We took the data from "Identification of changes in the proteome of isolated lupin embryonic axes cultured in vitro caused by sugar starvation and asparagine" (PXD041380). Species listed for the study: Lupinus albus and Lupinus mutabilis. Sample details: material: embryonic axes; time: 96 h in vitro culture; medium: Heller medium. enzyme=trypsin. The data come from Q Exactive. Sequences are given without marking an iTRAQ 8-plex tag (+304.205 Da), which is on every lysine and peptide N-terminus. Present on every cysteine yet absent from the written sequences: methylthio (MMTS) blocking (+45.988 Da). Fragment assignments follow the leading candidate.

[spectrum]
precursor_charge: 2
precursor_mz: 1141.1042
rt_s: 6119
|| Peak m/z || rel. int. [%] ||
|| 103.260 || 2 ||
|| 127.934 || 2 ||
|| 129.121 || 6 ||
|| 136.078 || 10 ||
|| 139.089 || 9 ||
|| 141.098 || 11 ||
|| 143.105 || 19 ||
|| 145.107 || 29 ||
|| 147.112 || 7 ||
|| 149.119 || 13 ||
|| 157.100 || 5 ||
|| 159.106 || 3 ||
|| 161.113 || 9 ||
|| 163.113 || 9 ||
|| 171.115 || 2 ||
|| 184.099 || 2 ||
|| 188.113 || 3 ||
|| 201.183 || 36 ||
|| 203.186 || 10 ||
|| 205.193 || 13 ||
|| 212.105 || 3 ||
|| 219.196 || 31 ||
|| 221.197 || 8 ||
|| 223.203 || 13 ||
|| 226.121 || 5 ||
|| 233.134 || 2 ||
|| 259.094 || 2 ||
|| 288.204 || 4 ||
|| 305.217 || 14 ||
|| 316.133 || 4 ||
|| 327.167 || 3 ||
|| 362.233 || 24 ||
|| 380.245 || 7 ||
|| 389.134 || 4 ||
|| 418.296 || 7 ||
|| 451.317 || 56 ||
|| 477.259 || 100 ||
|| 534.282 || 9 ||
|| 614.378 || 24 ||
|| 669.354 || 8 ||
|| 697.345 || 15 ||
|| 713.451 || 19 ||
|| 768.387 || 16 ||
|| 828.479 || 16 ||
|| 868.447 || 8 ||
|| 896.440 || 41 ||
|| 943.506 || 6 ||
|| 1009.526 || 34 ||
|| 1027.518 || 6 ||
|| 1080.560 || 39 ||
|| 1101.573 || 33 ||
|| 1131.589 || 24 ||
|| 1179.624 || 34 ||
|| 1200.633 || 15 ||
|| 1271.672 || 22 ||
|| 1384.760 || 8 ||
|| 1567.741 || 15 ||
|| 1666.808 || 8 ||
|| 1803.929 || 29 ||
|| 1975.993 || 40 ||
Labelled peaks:
ion	m/z
y1	451.317
y2	614.378
y3	713.451
y4	828.479
y5	943.506
y7	1101.573
y8	1200.633
y9	1271.672
y10	1384.760
y14	1803.929
b1	362.233
b2	477.259
b3	534.282
b4	697.345
b5	768.387
b6	896.440
b7	1009.526
b8	1080.560
b9	1179.624
b13	1567.741
b14	1666.808
y6-NH3	1027.518
a4	669.354
a6	868.447
prec-H2O++	1131.589
immonium Y	136.078
Peptide matches:
1. GN[+0.9840]GYAQIAVGTDDVYK selected as M+1, 0.90
Elemental formula: C87[13C]14H158N24[15N]2O33; Theoretical neutral mass: 2279.1895 Da; Protein: lactoylglutathione lyase (LLUT_LOCUS31768, A0AAV1YAA3); Order not shown by the fragments: G10-T11